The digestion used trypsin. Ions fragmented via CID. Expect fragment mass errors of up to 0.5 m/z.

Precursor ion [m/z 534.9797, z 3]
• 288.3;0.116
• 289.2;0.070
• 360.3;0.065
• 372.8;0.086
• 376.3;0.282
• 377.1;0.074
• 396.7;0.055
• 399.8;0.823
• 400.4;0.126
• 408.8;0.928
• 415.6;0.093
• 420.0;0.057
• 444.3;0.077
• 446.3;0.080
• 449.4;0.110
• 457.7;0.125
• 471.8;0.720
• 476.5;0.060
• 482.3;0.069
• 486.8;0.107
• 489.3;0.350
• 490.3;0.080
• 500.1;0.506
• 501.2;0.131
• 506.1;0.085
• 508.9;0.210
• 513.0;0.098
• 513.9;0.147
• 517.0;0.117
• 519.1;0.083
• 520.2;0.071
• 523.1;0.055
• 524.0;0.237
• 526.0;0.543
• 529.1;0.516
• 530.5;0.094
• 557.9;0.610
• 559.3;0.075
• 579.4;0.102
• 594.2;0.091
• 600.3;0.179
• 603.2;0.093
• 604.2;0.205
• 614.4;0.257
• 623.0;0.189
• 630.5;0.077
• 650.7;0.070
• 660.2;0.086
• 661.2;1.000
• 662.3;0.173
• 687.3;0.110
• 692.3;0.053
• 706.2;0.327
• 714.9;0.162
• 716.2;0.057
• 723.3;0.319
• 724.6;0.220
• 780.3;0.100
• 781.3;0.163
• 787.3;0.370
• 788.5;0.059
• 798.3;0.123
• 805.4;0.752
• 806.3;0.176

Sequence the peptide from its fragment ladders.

The precursor m/z of 534.9797 at charge 3+ translates to a neutral mass of 1601.917 Da.

Reading the y ions from the C-terminus, with water plus a proton (19.018) as the start:
y1 376.3: +357.3 = K(+229.16)
y2 489.3: +113.0 = L/I
y3 604.2: +114.9 = D
y4 661.2: +57.0 = G
y5 798.3: +137.1 = H
From the last y ion to the whole peptide (MH+): 804.6 = a gap, left open

b series | from N-terminus | start H+ (1.007):
b2 446.3: +445.3 = a mass that would fit D + T, or E + S, after taking off the terminal +229.16
b3 559.3: +113.0 = L/I
b4 706.2: +146.9 = F
b5 805.4: +99.2 = V

These steps get as far as [445.3 Da]LFVHGDLK[TMT6plex], leaving the gaps open. L = Leu or Ile.

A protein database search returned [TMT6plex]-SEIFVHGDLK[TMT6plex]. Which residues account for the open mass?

445.3 = [TMT6plex]-SE (calculated 445.238)
Total: 1601.918 Da calculated, 1601.917 Da from the precursor.

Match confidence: 0.99
Labelled peaks:
mz,ion
376.3,y1+
489.3,y2+
604.2,y3+
661.2,y4+
798.3,y5+
399.8,y5++
449.4,y6++
579.4,y8++
446.3,b2+
559.3,b3+
706.2,b4+
805.4,b5+
471.8,b6++
500.1,b7++
557.9,b8++
614.4,b9++
529.1,precursor-H2O+++
377.1,y1+ 13C
490.3,y2+ 13C
662.3,y4+ 13C
806.3,b5+ 13C